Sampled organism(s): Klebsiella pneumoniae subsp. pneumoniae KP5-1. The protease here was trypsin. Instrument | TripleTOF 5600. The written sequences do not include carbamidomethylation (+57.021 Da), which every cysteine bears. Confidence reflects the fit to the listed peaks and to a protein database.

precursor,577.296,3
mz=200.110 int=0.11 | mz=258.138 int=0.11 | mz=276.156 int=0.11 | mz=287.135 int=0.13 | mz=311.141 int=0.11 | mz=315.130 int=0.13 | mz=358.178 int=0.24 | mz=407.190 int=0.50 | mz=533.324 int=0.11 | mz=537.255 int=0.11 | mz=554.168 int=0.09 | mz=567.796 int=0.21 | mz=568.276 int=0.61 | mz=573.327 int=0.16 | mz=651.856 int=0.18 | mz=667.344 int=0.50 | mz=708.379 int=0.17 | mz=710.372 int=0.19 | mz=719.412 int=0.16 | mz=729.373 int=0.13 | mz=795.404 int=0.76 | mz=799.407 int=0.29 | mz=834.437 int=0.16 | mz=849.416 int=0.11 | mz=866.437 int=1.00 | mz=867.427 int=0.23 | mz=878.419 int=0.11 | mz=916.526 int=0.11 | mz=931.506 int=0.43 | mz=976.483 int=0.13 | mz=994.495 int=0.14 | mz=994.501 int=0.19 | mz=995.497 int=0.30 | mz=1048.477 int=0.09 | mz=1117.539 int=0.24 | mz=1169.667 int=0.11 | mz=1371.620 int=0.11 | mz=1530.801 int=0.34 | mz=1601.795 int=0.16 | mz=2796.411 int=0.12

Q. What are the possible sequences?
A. AGADLDKQPDSVSSVLK
Certainty: good
Next best: none

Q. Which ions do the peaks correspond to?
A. 200.110 = b3, 315.130 = b4, 533.324 = y5, 651.856 = y12 2+, 708.379 = y13 2+, 719.412 = y7, 799.407 = b8, 834.437 = y8, 878.419 = b9-H2O, 931.506 = y9, 1169.667 = y11-H2O, 1371.620 = b14, 1530.801 = y14, 1601.795 = y15
Another precursor seems to contribute: GTQAQFIMEK (2+), giving 276.156 = y2, 287.135 = b3, 407.190 = y3, 667.344 = y5, 795.404 = y6, 866.437 = y7, 994.495 = y8